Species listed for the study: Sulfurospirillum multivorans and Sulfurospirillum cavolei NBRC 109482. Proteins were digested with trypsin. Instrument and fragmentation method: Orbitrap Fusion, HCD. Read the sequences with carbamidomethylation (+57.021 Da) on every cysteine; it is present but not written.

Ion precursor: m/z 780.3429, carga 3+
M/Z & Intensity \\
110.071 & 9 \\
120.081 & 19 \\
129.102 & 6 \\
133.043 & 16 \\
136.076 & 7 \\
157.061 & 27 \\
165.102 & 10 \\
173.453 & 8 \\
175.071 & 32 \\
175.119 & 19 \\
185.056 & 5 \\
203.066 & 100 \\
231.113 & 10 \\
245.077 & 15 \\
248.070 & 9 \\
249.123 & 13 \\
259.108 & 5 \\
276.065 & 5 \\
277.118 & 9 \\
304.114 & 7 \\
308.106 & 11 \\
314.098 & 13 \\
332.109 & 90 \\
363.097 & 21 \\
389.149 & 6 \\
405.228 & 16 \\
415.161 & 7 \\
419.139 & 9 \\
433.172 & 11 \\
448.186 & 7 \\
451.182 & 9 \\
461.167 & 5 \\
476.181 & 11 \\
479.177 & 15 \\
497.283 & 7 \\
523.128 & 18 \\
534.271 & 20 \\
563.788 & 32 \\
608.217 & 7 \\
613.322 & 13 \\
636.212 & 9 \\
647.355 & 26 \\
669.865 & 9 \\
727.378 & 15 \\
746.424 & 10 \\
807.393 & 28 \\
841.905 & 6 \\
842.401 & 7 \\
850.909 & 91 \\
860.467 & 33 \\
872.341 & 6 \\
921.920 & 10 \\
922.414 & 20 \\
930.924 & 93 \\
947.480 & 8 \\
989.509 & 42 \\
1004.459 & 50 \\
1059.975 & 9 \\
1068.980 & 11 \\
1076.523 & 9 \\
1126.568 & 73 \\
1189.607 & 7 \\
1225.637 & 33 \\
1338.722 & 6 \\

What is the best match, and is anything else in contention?
SDEFCSCDIVHENVIEMVR 99%

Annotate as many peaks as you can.
110.071 = imm. H; 120.081 = imm. F; 133.043 = imm. C(cam); 175.071 = a2; 175.119 = y1; 185.056 = b2-H2O; 203.066 = b2; 245.077 = int DE; 248.070 = int CS; 249.123 = int EF-CO; 259.108 = int EF-H2O; 276.065 = int CD; 277.118 = int EF; 304.114 = a3; 308.106 = int FC; 314.098 = b3-H2O; 332.109 = b3; 363.097 = int SCD; 389.149 = int CDI; 405.228 = y3; 451.182 = a4; 461.167 = b4-H2O; 476.181 = int SCDI; 479.177 = b4; 523.128 = int CSCD; 534.271 = y4; 563.788 = y9++; 613.322 = y10++; 647.355 = y5; 669.865 = y11++; 727.378 = y12++; 746.424 = y6; 807.393 = y13++; 841.905 = y14-H2O++; 842.401 = y14-NH3++; 850.909 = y14++; 860.467 = y7; 921.920 = y15-H2O++; 922.414 = y15-NH3++; 930.924 = y15++; 989.509 = y8; 1004.459 = y16++; 1059.975 = y17-H2O++; 1068.980 = y17++; 1126.568 = y9; 1225.637 = y10; 1338.722 = y11

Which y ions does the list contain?
y1, y3, y4, y5, y6, y7, y8, y9, y10, y11, y12, y13, y14, y15, y16 and y17.

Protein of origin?
Heavy metal efflux system accessory protein (SMUL_1017, A0AA86AMQ6, Sulfurospirillum multivorans), residues 2 to 20.

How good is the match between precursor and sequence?
The mass error is +1.7 ppm, as the calculated m/z is 780.3415.